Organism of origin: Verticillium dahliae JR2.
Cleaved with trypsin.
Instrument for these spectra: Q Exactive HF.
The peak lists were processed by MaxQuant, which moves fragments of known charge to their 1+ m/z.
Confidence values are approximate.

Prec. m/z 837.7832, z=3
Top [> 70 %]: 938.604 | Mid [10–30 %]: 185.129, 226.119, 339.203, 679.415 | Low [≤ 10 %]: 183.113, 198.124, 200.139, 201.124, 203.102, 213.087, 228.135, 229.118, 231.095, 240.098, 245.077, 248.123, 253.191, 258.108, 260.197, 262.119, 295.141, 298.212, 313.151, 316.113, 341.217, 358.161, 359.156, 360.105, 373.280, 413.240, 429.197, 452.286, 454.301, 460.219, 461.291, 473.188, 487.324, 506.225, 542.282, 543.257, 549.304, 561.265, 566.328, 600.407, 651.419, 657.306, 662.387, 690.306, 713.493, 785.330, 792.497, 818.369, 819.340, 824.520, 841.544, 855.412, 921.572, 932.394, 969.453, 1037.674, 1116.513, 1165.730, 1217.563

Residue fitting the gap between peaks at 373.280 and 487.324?
Gap 114.044: asparagine (N), residue mass 114.043.

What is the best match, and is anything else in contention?
AILDEDPTNFTEQVPQLLNILK
Est. probability: 99%
Alternatives: none in contention

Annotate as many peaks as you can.
| m/z | ion |
|---|---|
| 185.13 | b2 |
| 198.12 | internal-PQ-CO |
| 200.14 | internal-QV-CO |
| 201.12 | internal-LD-CO |
| 213.09 | internal-DP |
| 226.12 | internal-PQ |
| 228.14 | internal-QV |
| 229.12 | internal-LD |
| 240.10 | internal-EQ-H2O |
| 245.08 | internal-DE |
| 258.11 | internal-EQ |
| 260.20 | y2 |
| 262.12 | internal-NF |
| 295.14 | internal-PTN-H2O |
| 298.21 | b3 |
| 313.15 | internal-PTN |
| 339.20 | internal-PQL |
| 341.22 | internal-LLN |
| 358.16 | internal-LDE |
| 359.16 | internal-TEQ |
| 360.11 | internal-DED |
| 373.28 | y3 |
| 413.24 | b4 |
| 452.29 | internal-PQLL |
| 454.30 | internal-LLNI |
| 460.22 | internal-PTNF |
| 461.29 | y8-NH3²⁺ |
| 473.19 | internal-LDED |
| 487.32 | y4 |
| 506.23 | internal-FTEQ |
| 542.28 | b5 |
| 561.27 | internal-PTNFT |
| 566.33 | internal-PQLLN |
| 600.41 | y5 |
| 657.31 | b6 |
| 679.42 | internal-PQLLNI |
| 690.31 | internal-PTNFTE |
| 713.49 | y6 |
| 824.52 | y7-NH3 |
| 841.54 | y7 |
| 855.41 | b8 |
| 921.57 | y8-NH3 |
| 938.60 | y8 |
| 969.45 | b9 |
| 1037.67 | y9 |
| 1116.51 | b10 |
| 1165.73 | y10 |
| 1217.56 | b11 |

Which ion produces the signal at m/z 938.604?
The m/z 938.604 peak is y8, meaning the last 8 residues (PQLLNILK), charge 1+.